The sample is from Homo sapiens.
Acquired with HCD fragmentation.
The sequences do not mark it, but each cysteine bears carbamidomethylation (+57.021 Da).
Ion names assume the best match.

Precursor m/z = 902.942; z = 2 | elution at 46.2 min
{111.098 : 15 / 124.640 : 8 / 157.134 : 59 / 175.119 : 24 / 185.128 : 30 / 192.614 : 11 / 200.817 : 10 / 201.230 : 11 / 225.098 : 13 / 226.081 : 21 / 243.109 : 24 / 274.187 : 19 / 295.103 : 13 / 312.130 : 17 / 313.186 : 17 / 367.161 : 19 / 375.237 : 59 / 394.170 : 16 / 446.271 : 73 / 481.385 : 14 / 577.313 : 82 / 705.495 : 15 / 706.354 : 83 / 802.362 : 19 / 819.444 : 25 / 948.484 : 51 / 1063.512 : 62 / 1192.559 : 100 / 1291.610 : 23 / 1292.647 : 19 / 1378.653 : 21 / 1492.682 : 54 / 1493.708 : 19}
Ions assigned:
- y1, 175.119
- y2, 274.187
- y3, 375.237
- y4, 446.271
- y5, 577.313
- y6, 706.354
- y7, 819.444
- y8, 948.484
- y9, 1063.512
- y10, 1192.559
- y11, 1291.610
- y12, 1378.653
- y13, 1492.682
- b2, 185.128
- b3, 313.186
- y14-NH3^2, 802.362
- a2, 157.134
- internal QN, 243.109
Candidate: AIQNSVEDELEMATVR
P(correct): 99%
Lower-ranked matches: -
Modifications: none; Formula: C74H125N21O29S; Calculated mass: 1803.8673 Da; Explained intensity: 79%; Protein's organism: Homo sapiens; Neutral mass: 1803.869 Da; Order not shown by the fragments: A1-I2